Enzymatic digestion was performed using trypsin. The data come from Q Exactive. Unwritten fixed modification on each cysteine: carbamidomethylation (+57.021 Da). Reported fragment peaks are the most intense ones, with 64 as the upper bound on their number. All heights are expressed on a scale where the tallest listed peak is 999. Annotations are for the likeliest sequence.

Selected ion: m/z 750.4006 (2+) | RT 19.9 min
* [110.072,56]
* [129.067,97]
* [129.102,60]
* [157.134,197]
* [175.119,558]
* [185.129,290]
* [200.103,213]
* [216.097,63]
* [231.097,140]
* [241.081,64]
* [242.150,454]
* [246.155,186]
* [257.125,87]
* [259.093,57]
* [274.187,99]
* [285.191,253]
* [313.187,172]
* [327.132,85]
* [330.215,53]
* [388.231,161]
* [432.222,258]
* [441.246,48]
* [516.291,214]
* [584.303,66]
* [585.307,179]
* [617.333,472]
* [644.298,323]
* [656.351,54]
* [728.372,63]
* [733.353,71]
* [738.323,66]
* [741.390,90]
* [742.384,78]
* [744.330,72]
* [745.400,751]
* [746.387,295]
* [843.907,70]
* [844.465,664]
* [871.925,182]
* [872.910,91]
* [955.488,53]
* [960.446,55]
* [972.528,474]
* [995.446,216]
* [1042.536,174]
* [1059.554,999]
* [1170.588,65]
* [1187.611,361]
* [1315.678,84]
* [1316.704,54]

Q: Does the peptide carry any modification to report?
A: Modifications to report: none.

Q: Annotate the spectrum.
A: 175.12 y_1, 274.19 y_2, 388.23 y_3, 516.29 y_4, 617.33 y_5, 745.40 y_6, 844.47 y_7, 972.53 y_8, 1059.55 y_9, 1187.61 y_10, 1315.68 y_12, 185.13 b_2, 242.15 b_3, 313.19 b_4, 441.25 b_5, 728.37 y_6-NH3, 955.49 y_8-NH3, 1042.54 y_9-NH3, 1170.59 y_10-NH3, 585.31 y_10-H2O^2+, 157.13 a_2, 285.19 a_4, 741.39 precursor-H2O^2+, 129.07 int AG, 200.10 int AQ, 216.10 int QS, 257.13 int GAQ

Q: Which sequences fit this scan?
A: LAGAQSQVQTQNVR - 0.99

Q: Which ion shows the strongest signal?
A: Peak m/z 1059.554 -> y_9: the last 9 residues (SQVQTQNVR), charge 1+.